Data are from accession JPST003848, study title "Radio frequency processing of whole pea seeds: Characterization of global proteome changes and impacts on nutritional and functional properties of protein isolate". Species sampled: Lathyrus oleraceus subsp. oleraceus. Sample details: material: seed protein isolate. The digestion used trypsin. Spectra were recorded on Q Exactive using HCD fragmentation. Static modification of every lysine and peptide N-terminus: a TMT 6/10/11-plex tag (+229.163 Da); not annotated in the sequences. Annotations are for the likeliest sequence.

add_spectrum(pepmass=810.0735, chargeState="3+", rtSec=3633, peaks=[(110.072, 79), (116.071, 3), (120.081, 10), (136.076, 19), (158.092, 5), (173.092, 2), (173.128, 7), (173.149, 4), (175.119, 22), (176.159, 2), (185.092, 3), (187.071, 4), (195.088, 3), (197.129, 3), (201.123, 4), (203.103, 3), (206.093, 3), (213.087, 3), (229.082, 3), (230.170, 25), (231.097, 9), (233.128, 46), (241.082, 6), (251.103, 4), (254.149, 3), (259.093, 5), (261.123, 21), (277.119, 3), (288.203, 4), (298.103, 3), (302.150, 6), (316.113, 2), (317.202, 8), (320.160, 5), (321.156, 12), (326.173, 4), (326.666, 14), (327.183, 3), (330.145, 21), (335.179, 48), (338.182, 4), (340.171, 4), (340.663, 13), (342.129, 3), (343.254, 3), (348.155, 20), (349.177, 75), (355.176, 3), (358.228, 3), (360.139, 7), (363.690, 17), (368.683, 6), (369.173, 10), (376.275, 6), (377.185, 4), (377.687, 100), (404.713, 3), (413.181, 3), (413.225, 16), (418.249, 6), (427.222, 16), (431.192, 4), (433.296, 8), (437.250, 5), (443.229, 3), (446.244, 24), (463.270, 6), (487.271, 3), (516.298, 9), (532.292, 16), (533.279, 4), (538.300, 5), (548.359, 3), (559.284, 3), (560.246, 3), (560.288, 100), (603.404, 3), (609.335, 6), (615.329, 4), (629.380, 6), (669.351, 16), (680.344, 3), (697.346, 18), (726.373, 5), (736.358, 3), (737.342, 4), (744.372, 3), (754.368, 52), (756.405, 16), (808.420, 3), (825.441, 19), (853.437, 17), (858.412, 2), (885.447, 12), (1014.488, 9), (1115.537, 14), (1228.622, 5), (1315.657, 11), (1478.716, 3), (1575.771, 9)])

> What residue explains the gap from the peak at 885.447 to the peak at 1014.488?
Gap of 129.041 observed, consistent with residue mass 129.043 for glutamate (E).

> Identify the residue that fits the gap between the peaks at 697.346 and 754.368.
The observed gap, 57.022, agrees with the residue mass of glycine (G), 57.021.

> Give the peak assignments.
175.119 = y1 +R, 338.182 = y2 +Y, 437.250 = y3 +V, 538.300 = y4 +T, 609.335 = y5 +A, 756.405 = y6 +F, 885.447 = y7 +E, 443.229 = y7++, 1014.488 = y8 +E, 1115.537 = y9 +T, 1228.622 = y10 +L, 1315.657 = y11 +S, 1478.716 = y12 +Y, 1575.771 = y13 +P, 317.202 = b1 +S, 446.244 = b2 +E, 560.288 = b3 +N, 697.346 = b4 +H, 349.177 = b4++, 754.368 = b5 +G, 377.687 = b5++, 853.437 = b6 +V, 427.222 = b6++, 158.092 = y1-NH3, 321.156 = y2-NH3, 340.171 = b4-H2O++, 340.663 = b4-NH3++, 736.358 = b5-H2O, 737.342 = b5-NH3, 368.683 = b5-H2O++, 369.173 = b5-NH3++, 418.249 = a2, 532.292 = a3, 669.351 = a4, 726.373 = a5, 825.441 = a6, 173.092 = int. AT, 173.128 = int. SL-CO, 195.088 = int. HG, 197.129 = int. VP, 201.123 = int. SL, 203.103 = int. TE-CO, 213.087 = int. TE-H2O, 231.097 = int. TE, 233.128 = int. PY-CO, 241.082 = int. EE-H2O, 251.103 = int. YS, 254.149 = int. GVP, 259.093 = int. EE, 261.123 = int. PY, 277.119 = int. EF, 302.150 = int. FAT-H2O, 320.160 = int. FAT, 330.145 = int. PYS-H2O, 342.129 = int. TEE-H2O, 348.155 = int. PYS, 360.139 = int. TEE, 110.072 = immonium H, 120.081 = immonium F, 136.076 = immonium Y, 230.170 = cleaved tag

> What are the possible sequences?
1. SENHGVPYSLTEEFATVYR: 0.99

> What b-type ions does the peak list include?
b1, b2, b3, b4, b5 and b6.

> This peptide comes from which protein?
Alpha-dioxygenase PIOX (alphaDOX1, Q5GQ66, Pisum sativum), residues 373 to 391.

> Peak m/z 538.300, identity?
m/z 538.300 corresponds to y4, i.e. the last 4 residues (TVYR), charge 1+.